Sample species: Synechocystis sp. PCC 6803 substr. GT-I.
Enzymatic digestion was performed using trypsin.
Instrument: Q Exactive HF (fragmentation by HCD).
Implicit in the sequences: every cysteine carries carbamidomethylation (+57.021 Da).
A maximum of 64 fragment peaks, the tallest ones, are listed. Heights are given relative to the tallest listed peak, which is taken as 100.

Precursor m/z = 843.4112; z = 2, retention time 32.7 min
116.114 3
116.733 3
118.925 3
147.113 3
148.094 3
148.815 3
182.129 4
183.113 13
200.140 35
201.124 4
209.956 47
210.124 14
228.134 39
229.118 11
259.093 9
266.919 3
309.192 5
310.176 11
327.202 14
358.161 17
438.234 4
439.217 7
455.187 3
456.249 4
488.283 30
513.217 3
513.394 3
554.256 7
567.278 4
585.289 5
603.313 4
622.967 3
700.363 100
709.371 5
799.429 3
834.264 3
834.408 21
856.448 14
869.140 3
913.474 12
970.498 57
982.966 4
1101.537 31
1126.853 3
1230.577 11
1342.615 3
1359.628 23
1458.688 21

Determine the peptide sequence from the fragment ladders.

Precursor at m/z 843.4112 and 2+, hence neutral mass 1684.808 Da.

y series, read from the C-terminus, starting from water plus a proton (19.018):
y1 147.113: +128.095 = K
y 488.283: +341.170 = a gap of unknown composition
y 603.313: +115.030 = maybe D
y 700.363: +97.050 = P
y 799.429: +99.066 = V
y 856.448: +57.019 = G
y 913.474: +57.026 = G
y 970.498: +57.024 = G
y 1101.537: +131.039 = M
y 1230.577: +129.040 = E
y 1359.628: +129.051 = E
y 1458.688: +99.060 = V
From the last y ion up to MH+: 227.13 = tentatively A + R, or L/I + N, or Q + V, order unknown

b series, read from the N-terminus, beginning at a proton (1.007):
b2 228.134: +227.127 = tentatively A + R, or L/I + N, or Q + V, order unknown
b3 327.202: +99.068 = V
b4 456.249: +129.047 = E
b5 585.289: +129.040 = E

These steps get as far as (227.127 Da)VEEMGGGVP(115.030 Da)(341.170 Da)K, leaving the gaps open.

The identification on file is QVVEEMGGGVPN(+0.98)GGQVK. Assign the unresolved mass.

The gap of 227.127 is QV, calculated 227.127.
The gap of 115.030 is N(+0.98), calculated 115.027.
The gap of 341.170 is GGQV, calculated 341.170.
Its calculated mass is 1684.809 Da, and the precursor gives 1684.808.

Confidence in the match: almost certain
Peak identities: 700.363 y7, 970.498 y11, 228.134 b2, 200.140 a2, 1101.537 y12, 488.283 y5, 1359.628 y14, 834.408 parent-H2O 2+, 1458.688 y15, 358.161 int. VEE, 856.448 y9, 327.202 b3, 210.124 b2-H2O, 913.474 y10, 229.118 int. VE, 310.176 b3-NH3, 1230.577 y13, 259.093 int. EE, 554.256 int. PN(+0.98)GGQV, 439.217 b4-NH3, 309.192 b3-H2O, 585.289 b5, 201.124 int. VE-CO, 456.249 b4, 438.234 b4-H2O, 603.313 y6, 567.278 b5-H2O, 799.429 y8, 147.113 y1, 455.187 int. PN(+0.98)GGQ